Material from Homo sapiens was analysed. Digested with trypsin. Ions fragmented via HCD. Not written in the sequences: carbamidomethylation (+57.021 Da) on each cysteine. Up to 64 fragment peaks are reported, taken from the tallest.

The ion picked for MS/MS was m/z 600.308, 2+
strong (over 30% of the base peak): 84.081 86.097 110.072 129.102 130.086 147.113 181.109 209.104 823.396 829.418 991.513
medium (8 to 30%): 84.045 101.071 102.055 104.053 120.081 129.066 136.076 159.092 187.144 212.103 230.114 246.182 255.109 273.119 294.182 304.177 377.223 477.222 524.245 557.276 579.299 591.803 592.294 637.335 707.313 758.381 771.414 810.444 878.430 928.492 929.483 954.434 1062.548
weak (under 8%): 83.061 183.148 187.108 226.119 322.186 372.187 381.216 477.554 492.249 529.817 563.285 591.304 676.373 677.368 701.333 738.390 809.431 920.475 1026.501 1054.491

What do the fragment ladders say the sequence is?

At charge 2+, a precursor m/z of 600.308 gives a neutral mass of 1198.601 Da.

y series, read from the C-terminus, starting from water plus a proton (19.018):
y1 147.113: +128.095 = K
y2 246.182: +99.069 = V
y3 377.223: +131.041 = M
y4 492.249: +115.026 = D
y5 563.285: +71.036 = A
y6 676.373: +113.088 = L/I
y8 878.430: +202.057 = a mass that would fit D + S
y9 991.513: +113.083 = L/I
y10 1062.548: +71.035 = A
Last y ion to MH+: 137.06 = H

b ions: N-terminus first, starting mass one proton (1.007):
b2 209.104: +208.097 = a mass that would fit A + H
b3 322.186: +113.082 = L/I
b5 524.245: +202.059 = a mass that would fit A + M, or D + S
b6 637.335: +113.090 = L/I
b(n) 823.396: +186.061 = a mass that would fit W, or A + D, or E + G
b(n) 954.434: +131.038 = M
(MH+ - H2O) less the final b ion: 227.16 = a mass that would fit K + V

Reading, N- to C-terminus: HAL{202.059}LADMVK (unresolved stretches are given as masses). Leu and Ile weigh the same, so both are written L.

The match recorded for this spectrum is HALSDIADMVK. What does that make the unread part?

The gap of 202.059 is SD, calculated 202.059.
Whole peptide: calculated 1198.602 Da, measured 1198.601.

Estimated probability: 0.99
Annotation:
147.11 → y1
246.18 → y2
377.22 → y3
492.25 → y4
563.29 → y5
676.37 → y6
878.43 → y8
991.51 → y9
1062.55 → y10
209.10 → b2
322.19 → b3
524.25 → b5
637.34 → b6
823.40 → b8
954.43 → b9
129.10 → y1-H2O
130.09 → y1-NH3
304.18 → b3-H2O
181.11 → a2
591.30 → p-H2O²⁺
84.08 → imm. K-NH3
86.10 → imm. L/I
104.05 → imm. M
110.07 → imm. H
591.80 → p-H2O²⁺ 13C